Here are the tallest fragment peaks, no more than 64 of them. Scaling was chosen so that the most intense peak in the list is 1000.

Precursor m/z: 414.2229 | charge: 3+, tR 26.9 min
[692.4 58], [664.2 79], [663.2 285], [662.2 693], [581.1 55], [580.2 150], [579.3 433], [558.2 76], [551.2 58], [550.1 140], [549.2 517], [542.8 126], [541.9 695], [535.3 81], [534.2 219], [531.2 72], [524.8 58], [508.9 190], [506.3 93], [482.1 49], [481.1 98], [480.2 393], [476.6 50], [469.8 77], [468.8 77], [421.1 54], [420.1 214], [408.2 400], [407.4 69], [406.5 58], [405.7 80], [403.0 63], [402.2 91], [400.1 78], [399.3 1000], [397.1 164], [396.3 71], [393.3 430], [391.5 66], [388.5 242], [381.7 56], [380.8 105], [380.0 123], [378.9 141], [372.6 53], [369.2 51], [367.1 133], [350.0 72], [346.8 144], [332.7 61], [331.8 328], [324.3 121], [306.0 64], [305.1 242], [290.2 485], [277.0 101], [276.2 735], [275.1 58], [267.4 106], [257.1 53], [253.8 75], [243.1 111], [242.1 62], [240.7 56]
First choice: [+57.0215]-TAHIVLEDGTK (65%); alternatively TAH[+57.0215]IVLEDGTK (10%)
These differ only in where the modification sits.
Measured neutral mass: 1239.647 Da
Peak labels (top candidate): y5^2 at 275.1, b5^2 at 290.2, y3 at 305.1, y6^2 at 331.8, b6^2 at 346.8, b3 at 367.1, y4-H2O or b7-H2O^2 at 402.2, precursor-H2O^3 at 408.2, y4 at 420.1, y4 iso1 at 421.1, b8^2 at 468.8, b4 at 480.2, b4 iso1 at 481.1, y9^2 at 506.3, y10^2 at 541.9, y5 at 549.2, y5 iso1 at 550.1, b5 at 579.3, b5 iso1 at 580.2, y6 at 662.2, y6 iso1 at 663.2, b6 at 692.4

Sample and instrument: Proteins were subjected to digestion with trypsin. Fragmentation technique: CID. Fragment m/z values are accurate only to about 0.5.